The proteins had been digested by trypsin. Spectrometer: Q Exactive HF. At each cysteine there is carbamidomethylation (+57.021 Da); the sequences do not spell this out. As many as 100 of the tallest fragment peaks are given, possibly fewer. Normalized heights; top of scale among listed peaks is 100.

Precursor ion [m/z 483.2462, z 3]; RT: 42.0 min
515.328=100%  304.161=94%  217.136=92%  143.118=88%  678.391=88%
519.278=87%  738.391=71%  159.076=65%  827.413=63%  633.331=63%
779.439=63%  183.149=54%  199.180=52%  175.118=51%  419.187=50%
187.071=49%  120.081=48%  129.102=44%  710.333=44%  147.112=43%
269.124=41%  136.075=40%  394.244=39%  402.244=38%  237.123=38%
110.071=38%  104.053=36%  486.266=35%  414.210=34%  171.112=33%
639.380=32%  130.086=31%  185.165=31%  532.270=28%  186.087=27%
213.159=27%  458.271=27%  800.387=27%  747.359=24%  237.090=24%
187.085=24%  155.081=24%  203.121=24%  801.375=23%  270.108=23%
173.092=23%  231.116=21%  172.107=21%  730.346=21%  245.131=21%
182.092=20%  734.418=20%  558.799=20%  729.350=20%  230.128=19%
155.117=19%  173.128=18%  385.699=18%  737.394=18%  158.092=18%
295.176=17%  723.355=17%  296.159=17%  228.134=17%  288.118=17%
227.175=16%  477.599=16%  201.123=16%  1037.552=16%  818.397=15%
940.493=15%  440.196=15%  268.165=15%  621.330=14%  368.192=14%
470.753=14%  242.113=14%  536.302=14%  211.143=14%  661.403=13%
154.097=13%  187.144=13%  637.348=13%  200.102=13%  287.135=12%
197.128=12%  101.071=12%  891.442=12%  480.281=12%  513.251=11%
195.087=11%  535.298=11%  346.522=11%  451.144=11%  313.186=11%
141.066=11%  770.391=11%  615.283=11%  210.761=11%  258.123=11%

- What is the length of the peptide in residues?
  13 amino acid residues.

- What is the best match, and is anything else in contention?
  MINATVANTIDER
Match confidence: almost certain, 99%
Could also be: -

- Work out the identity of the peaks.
  175.118 y1; 304.161 y2; 419.187 y3; 532.270 y4; 747.359 y6; 818.397 y7; 245.131 b2; 158.092 y1-NH3; 287.135 y2-NH3; 258.123 y4-NH3++; 729.350 y6-H2O; 800.387 y7-H2O; 801.375 y7-NH3; 513.251 b5-H2O; 217.136 a2; 104.053 imm M

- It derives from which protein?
  Fimbrin (LOC116306387, A0A6P8J2J9, Actinia tenebrosa), residues 200 to 212.